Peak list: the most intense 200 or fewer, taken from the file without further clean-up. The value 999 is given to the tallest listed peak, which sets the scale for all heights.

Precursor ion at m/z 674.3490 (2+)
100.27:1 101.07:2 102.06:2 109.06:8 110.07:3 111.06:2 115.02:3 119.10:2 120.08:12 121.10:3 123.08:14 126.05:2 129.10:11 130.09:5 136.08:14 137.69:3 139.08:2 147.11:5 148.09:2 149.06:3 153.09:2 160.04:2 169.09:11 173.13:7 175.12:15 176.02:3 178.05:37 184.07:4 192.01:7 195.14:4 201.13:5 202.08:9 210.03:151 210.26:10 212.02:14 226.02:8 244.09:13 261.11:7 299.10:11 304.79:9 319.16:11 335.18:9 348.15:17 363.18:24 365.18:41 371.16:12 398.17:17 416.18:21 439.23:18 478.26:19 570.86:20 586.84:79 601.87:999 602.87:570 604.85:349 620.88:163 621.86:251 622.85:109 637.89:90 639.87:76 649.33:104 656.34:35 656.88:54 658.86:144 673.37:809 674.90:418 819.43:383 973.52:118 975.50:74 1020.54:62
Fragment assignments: 129.10 -> y(1)-H2O | 130.09 -> y(1)-NH3 | 147.11 -> y(1) | 348.15 -> y(2)-NH3 | 365.18 -> y(2) | 398.17 -> b(4)-H2O | 416.18 -> b(4) | 478.26 -> y(3) | 649.33 -> y(5) | 819.43 -> y(7)
Likeliest peptide: VDNSIGLGNLW[+31.9898]K
Probability: 0.35

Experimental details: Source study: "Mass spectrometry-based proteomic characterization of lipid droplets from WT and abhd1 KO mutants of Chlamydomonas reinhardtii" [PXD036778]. Source species: Chlamydomonas reinhardtii. The sample: material: isolated lipid droplets; treatment: nitrogen starvation; genotype: abhd1-1 knockout. The protein sample was treated with trypsin for digestion. The mass spectrometer was Q Exactive HF.